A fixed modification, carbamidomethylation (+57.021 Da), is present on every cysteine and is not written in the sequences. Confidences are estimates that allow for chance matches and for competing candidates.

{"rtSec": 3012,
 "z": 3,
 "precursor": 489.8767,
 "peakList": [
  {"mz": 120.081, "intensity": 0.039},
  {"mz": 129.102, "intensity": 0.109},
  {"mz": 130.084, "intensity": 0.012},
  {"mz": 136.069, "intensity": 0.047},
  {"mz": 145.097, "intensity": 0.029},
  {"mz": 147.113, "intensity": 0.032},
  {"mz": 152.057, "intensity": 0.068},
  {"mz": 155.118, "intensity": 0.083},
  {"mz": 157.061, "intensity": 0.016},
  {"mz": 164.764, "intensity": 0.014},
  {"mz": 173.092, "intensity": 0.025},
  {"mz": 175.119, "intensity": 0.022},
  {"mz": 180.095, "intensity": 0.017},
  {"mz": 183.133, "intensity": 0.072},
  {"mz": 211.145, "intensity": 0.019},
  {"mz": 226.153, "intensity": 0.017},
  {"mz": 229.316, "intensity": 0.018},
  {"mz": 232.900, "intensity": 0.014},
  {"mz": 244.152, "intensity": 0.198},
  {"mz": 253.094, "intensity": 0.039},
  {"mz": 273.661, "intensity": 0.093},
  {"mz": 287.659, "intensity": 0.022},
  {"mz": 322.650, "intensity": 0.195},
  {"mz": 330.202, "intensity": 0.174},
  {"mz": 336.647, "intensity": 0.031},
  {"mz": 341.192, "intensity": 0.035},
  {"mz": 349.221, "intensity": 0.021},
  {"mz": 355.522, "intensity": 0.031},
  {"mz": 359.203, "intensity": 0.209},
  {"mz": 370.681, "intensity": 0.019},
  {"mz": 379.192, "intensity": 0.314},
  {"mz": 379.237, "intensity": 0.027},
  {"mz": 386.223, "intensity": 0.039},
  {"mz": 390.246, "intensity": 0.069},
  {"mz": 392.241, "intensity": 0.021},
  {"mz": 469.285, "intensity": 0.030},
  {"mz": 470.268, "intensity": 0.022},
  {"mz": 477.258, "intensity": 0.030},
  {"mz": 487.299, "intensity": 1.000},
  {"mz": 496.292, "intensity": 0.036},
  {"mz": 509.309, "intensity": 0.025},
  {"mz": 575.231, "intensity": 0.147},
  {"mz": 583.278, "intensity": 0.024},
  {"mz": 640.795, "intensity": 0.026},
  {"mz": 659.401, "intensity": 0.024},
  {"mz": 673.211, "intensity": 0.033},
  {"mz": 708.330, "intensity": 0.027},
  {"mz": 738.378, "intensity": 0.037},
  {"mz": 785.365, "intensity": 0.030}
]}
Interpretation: S[Phospho]LS[Phospho]RS[Phospho]PLPSRK (leaning, 70%)
Peaks accounted for:
147.113  y_1 +K
390.246  y_3 +SR
487.299  y_4 +P
244.152  y_4^2
349.221  y_6^2 +PL
129.102  y_1-H2O
130.084  y_1-NH3
469.285  y_4-H2O
470.268  y_4-NH3
673.211  b_5-H3PO4
253.094  a_2
341.192  int PSR

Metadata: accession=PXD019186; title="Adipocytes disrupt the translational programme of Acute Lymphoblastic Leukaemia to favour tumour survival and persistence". The sample was prepared from Homo sapiens. Experimental condition: strain: Nalm-6; material: leukaemia cells isolated from co-culture; health: acute lymphoblastic leukaemia; medium: RPMI 1640 with 10% FBS; extract: phosphopeptides (TiO2 enrichment). The digesting enzyme was trypsin. Recorded on Q Exactive.